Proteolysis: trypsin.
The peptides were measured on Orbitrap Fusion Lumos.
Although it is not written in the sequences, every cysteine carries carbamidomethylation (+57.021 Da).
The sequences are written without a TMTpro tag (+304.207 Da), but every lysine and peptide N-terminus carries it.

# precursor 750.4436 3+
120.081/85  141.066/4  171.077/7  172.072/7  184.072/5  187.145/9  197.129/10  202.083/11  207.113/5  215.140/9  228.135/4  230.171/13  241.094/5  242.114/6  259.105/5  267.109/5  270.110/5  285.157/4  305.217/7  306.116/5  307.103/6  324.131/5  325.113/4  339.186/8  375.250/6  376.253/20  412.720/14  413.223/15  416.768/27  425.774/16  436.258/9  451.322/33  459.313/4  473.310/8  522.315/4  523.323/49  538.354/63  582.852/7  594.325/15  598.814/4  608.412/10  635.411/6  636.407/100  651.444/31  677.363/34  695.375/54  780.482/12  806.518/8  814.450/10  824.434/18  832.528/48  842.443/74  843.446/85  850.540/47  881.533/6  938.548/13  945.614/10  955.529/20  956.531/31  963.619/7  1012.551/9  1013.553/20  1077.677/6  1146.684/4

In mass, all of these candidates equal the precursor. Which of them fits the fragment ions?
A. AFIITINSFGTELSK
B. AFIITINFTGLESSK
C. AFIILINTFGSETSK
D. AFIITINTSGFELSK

It is A, AFIITINSFGTELSK. b and y ions with a match: 12 for A, 8 for B, 5 for C and 10 for D.

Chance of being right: 0.99
Interpreted peaks:
120.081 → F immonium
184.072 → internal-NS-H2O
187.145 → internal-IT-CO
197.129 → internal-IT-H2O
202.083 → internal-NS
215.140 → internal-IT
228.135 → internal-IN
305.217 → intact tag
376.253 → b1+
451.322 → y1+
523.323 → b2+
538.354 → y2+
608.412 → a3+
636.407 → b3+
651.444 → y3+
780.482 → y4+
832.528 → b5-H2O+
850.540 → b5+
881.533 → y5+
938.548 → y6+
945.614 → b6-H2O+
963.619 → b6+
1077.677 → b7+
1146.684 → b8-H2O+